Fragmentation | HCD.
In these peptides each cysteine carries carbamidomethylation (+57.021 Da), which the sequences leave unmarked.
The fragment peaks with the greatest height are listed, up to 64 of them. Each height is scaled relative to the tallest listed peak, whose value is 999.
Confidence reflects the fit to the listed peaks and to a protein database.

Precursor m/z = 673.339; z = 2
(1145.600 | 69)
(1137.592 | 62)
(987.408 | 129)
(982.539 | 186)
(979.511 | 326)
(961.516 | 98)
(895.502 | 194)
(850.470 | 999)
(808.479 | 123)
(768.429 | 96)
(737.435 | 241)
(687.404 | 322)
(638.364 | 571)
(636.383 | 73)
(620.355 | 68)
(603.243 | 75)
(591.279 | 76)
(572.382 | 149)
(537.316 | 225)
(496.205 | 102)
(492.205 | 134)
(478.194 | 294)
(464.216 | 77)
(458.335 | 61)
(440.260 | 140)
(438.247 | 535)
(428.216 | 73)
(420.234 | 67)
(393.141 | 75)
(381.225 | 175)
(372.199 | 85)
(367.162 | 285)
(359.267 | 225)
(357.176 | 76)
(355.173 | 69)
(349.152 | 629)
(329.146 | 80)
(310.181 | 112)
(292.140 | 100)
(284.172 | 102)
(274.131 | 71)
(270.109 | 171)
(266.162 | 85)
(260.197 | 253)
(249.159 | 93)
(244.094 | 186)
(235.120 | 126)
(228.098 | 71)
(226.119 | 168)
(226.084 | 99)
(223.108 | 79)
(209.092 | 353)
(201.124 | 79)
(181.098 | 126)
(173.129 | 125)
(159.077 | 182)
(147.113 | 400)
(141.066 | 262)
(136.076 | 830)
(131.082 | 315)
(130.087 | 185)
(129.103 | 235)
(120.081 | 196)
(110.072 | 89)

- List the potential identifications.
  (-17.03)-QPGTEYDNVVLK, confident

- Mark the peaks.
  129.10 (y1-H2O), 130.09 (y1-NH3), 131.08 (GT-CO internal), 136.08 (Y immonium), 141.07 (GT-H2O internal), 147.11 (y1), 159.08 (GT internal), 181.10 (a2), 209.09 (b2), 260.20 (y2), 329.15 (DNV internal), 349.15 (b4-H2O), 359.27 (y3), 367.16 (b4), 393.14 (YDN internal), 428.22 (DNVV internal), 458.34 (y4), 478.19 (b5-H2O), 496.21 (b5), 572.38 (y5), 687.40 (y6), 850.47 (y7), 979.51 (y8), 987.41 (b9), 1137.59 (y10)

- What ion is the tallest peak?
  It is y7 at m/z 850.470: the last 7 residues (YDNVVLK), charge 1+.